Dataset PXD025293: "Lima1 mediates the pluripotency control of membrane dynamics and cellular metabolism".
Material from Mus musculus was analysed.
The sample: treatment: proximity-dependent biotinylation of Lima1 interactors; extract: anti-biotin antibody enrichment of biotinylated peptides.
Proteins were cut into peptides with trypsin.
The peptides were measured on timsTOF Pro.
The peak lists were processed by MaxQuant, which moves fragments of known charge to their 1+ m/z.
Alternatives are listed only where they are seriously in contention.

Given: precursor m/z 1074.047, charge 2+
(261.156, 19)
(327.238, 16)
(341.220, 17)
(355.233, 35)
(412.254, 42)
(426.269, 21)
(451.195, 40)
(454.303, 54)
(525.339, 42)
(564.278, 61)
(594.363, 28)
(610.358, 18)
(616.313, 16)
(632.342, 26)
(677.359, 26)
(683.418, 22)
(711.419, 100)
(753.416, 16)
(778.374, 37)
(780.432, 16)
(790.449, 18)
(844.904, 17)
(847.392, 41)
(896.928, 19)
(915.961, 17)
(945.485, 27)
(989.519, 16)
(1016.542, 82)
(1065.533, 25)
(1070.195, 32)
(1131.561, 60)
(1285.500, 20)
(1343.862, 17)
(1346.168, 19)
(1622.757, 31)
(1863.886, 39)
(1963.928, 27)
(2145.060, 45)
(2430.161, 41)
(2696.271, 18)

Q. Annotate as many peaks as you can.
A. 451.195: y4; 564.278: y5; 677.359: y6; 790.449: y7; 1622.757: y14; 847.392: y15++; 896.928: y16++; 1863.886: y17; 355.233: b4; 454.303: b5; 525.339: b6; 711.419: b7; 945.485: b9; 1016.542: b10; 1131.561: b11; 780.432: b8-H2O; 327.238: a4; 683.418: a7; 1065.533: precursor-NH3++

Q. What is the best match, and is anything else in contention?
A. GILAVAWSM[Oxidation]ADPELLLSC[Carbamidomethyl]GK (prob. 0.99)

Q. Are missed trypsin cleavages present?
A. No.

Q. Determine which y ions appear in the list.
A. y4, y5, y6, y7, y14, y15, y16 and y17.